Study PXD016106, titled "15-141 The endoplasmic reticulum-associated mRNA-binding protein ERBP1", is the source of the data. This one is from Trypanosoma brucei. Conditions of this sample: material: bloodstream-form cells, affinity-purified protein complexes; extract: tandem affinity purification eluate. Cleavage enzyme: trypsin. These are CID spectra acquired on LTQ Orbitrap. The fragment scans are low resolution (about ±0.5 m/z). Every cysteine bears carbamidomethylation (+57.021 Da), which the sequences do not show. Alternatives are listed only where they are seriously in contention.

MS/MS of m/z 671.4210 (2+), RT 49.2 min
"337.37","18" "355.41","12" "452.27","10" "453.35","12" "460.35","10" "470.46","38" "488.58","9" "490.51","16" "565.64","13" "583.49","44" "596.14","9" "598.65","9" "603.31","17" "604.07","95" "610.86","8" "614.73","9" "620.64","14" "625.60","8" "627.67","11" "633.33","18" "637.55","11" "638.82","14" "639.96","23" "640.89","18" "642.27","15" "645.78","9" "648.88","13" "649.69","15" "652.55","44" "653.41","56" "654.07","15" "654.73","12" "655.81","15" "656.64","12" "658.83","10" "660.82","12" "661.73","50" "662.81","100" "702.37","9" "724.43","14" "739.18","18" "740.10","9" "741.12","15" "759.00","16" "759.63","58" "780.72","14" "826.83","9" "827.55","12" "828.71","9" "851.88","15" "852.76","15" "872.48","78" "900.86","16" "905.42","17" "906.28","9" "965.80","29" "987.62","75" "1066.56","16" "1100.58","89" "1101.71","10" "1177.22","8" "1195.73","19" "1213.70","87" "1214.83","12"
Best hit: KLIDIGVILTEK (confident, 99%)
Chemical formula: C62H112N14O18
Theoretical neutral mass: 1340.8279 Da
Explained intensity: 50%
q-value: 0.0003
Protein: ATP-dependent 6-phosphofructokinase (pfk, O15648)
Order taken from the database: none
What each peak is:
  490.51 y4
  603.31 y5 +I
  702.37 y6 +V
  759.63 y7 +G
  872.48 y8 +I
  987.62 y9 +D
  1100.58 y10 +I
  1213.70 y11 +L
  355.41 b3 +KLI
  470.46 b4 +D
  583.49 b5 +I
  965.80 b9
  1066.56 b10 +T
  1195.73 b11 +E
  337.37 b3-H2O
  452.27 b4-H2O
  453.35 b4-NH3
  662.81 precursor-H2O++
  1101.71 y10 isotope
  1214.83 y11 isotope